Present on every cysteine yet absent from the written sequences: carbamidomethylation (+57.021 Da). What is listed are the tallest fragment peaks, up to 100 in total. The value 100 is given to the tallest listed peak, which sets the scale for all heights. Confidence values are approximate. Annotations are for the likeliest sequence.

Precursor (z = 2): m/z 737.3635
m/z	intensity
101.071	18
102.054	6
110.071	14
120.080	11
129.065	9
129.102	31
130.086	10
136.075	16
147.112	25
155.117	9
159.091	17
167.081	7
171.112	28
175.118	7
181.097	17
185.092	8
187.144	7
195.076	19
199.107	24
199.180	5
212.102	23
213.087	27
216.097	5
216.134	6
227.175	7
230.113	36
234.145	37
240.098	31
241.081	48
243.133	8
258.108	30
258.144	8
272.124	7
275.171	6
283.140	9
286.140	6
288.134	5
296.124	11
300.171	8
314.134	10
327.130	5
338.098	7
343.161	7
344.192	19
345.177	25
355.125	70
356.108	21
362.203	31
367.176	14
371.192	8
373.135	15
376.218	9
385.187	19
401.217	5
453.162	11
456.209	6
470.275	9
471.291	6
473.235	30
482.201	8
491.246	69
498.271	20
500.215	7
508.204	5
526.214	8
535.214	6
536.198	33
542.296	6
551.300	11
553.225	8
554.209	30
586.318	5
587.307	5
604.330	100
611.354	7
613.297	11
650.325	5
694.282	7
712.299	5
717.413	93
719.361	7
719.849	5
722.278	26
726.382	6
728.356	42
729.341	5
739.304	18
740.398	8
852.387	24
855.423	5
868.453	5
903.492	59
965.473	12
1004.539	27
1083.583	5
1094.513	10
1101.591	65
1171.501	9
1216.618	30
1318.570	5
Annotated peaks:
y1: 147.112
y2: 234.145
y3: 362.203
y4: 491.246
y5: 604.330
y6: 717.413
y7: 903.492
y8: 1004.539
y9: 1101.591
y9^2+: 551.300
y10: 1216.618
b2: 258.108
b3: 373.135
y1-H2O: 129.102
y1-NH3: 130.086
y2-H2O: 216.134
y3-H2O: 344.192
y3-NH3: 345.177
y4-H2O: 473.235
y5-H2O: 586.318
y5-NH3: 587.307
y9-H2O: 1083.583
y9-H2O^2+: 542.296
b2-H2O: 240.098
b2-NH3: 241.081
b3-H2O: 355.125
b3-NH3: 356.108
b4-NH3: 453.162
b5-H2O: 553.225
b5-NH3: 554.209
b6-H2O: 739.304
b7-H2O: 852.387
b8-H2O: 965.473
b9-H2O: 1094.513
a1: 101.071
a2: 230.113
precursor-H2O^2+: 728.356
PT-CO internal: 171.112
PT-H2O internal: 181.097
DP-CO internal: 185.092
PT internal: 199.107
II-CO internal: 199.180
DP internal: 213.087
QS internal: 216.097
II internal: 227.175
IE internal: 243.133
TW internal: 288.134
DPT-H2O internal: 296.124
WI internal: 300.171
DPT internal: 314.134
PTW-H2O internal: 367.176
IEQ internal: 371.192
PTW internal: 385.187
TWI internal: 401.217
PTWI internal: 498.271
DPTW internal: 500.215
PTWII internal: 611.354
PTWIIE internal: 740.398
imm E: 102.054
imm W: 159.091
Proposed peptides:
- QEDPTWIIEQSK 0.99
Mods: none; Molecular formula: C65H100N16O23; Calculated mass: 1472.7147 Da; Error: -1.5 ppm; Share of listed intensity explained: 79%; Cleavages seen: 10 of 11; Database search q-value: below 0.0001; Precursor neutral mass: 1472.712 Da; Stretches of unproven order: Q1-E2

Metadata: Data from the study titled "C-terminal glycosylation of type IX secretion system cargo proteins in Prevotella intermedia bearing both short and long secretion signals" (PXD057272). The sample originates from Prevotella intermedia ATCC 25611 = DSM 20706. Experimental condition: strain: ATCC 25611; medium: brain-heart infusion and tryptic soy broth with hemin, vitamin K and cysteine; time: 24 h growth. Digestion was done with trypsin. Recorded on Orbitrap Fusion Lumos.